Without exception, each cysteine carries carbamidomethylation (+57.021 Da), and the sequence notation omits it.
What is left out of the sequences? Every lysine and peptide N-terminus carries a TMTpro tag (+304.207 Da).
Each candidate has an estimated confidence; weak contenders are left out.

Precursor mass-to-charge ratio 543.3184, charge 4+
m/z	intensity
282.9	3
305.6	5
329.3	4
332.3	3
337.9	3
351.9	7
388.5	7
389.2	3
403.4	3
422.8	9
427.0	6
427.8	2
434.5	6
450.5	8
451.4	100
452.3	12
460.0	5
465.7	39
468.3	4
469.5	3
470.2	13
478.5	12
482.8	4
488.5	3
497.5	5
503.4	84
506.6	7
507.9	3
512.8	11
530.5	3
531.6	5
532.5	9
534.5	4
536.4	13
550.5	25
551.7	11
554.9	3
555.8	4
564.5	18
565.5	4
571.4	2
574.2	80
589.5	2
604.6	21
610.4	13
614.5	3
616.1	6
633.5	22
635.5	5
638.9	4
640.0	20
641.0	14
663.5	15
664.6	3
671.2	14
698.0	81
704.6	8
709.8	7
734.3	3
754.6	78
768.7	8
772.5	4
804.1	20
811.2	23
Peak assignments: {"y1 +K": 451.4, "y2 +V": 550.5, "y3 +L": 663.5, "y8++": 635.5, "b3 +HPA": 610.4, "b9++": 633.5, "b10++ +E": 698.0, "b11++ +I": 754.6, "b12++ +L": 811.2, "y2-H2O": 532.5, "y1 isotope": 452.3, "y3 isotope": 664.6}
Likeliest peptide: HPAPPPSNYEILVK, 0.99
Intensity explained: 42% | Bonds covered: 7 of 13 | Precursor neutral mass: 2169.244 Da

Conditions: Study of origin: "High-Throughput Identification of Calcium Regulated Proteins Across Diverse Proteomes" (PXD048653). This sample is of Homo sapiens origin. The sample: strain: HEK293T; material: cell lysate, soluble fraction after heating; treatment: thermal gradient 42-62 °C (PISA); fraction: 3. The peptides come from proteins digested with trypsin. Fragmentation: CID; instrument: Orbitrap Eclipse. Fragment tolerance: 0.5 m/z.